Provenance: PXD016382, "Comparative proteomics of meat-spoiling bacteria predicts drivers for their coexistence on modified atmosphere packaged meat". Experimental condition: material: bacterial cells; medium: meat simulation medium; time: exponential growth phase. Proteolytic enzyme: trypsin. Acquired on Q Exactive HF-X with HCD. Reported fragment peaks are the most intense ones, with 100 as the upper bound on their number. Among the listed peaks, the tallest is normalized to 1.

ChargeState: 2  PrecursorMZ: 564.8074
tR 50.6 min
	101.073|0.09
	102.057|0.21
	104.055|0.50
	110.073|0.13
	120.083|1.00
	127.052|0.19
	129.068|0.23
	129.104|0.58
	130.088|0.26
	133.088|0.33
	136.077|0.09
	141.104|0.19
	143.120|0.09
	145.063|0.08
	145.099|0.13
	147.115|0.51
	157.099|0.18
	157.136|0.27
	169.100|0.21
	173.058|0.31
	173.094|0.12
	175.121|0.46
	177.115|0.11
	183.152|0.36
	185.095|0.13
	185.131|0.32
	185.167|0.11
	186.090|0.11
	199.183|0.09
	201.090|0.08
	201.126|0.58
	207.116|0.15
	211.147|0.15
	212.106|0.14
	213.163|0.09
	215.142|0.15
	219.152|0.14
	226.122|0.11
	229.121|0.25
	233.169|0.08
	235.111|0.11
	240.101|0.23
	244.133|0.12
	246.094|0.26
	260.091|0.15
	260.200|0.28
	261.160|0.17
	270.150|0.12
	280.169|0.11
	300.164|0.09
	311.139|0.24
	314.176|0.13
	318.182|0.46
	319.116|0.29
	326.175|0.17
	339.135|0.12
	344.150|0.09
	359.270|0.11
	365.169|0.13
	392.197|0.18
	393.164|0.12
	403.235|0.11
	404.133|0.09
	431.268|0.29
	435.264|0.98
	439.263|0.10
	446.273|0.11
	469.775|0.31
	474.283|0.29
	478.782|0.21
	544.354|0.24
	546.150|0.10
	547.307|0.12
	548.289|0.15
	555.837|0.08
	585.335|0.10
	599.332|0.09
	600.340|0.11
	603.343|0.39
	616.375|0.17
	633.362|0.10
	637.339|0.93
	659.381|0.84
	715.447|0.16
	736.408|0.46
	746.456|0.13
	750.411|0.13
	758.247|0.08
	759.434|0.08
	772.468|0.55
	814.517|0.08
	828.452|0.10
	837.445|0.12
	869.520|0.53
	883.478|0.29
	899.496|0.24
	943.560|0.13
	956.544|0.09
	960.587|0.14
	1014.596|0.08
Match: GDSPIDLLGNK, almost certain
Modifications: none | Formula: C48H81N13O18 | Calculated mass: 1127.5823 Da | Share of listed intensity explained: 31% | Bonds covered: 9 of 10 | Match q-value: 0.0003 | Source protein: histidine kinase (RAK27_01160, A0AAW9JX31) | Protein positions: 112-122 | Species: Carnobacterium maltaromaticum | Stretches of unproven order: G1-D2
Peak labels: 147.115 y1 | 261.160 y2 | 318.182 y3 | 431.268 y4 | 544.354 y5 | 659.381 y6 | 772.468 y7 | 869.520 y8 | 435.264 y8 2+ | 478.782 y9 2+ | 173.058 b2 | 260.091 b3 | 129.104 y1-H2O | 130.088 y1-NH3 | 244.133 y2-NH3 | 469.775 y9-H2O 2+ | 339.135 b4-H2O | 145.063 a2 | 326.175 int. PID | 439.263 int. PIDL